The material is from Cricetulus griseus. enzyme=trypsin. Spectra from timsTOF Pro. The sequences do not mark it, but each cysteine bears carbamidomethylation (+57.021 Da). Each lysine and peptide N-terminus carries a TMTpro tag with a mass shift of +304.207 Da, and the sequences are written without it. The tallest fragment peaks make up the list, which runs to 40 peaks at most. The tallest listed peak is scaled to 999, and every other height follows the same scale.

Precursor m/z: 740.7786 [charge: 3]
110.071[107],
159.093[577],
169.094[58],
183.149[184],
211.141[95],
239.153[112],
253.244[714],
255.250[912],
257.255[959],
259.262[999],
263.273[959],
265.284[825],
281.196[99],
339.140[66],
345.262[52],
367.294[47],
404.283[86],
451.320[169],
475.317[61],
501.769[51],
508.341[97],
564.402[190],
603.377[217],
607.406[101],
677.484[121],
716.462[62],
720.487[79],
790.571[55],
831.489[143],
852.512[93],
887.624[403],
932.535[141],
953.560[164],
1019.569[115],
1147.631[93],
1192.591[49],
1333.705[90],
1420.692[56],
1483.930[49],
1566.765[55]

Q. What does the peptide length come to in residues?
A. It has 14 residues.

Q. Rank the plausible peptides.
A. VAQLDTSQWPLLLK (very high)

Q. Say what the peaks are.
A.
451.320	y1 +K
564.402	y2 +L
677.484	y3 +L
790.571	y4 +L
887.624	y5 +P
404.283	b1 +V
475.317	b2 +A
603.377	b3 +Q
716.462	b4 +L
831.489	b5 +D
932.535	b6 +T
1019.569	b7 +S
1147.631	b8 +Q
1333.705	b9 +W
159.093	immonium W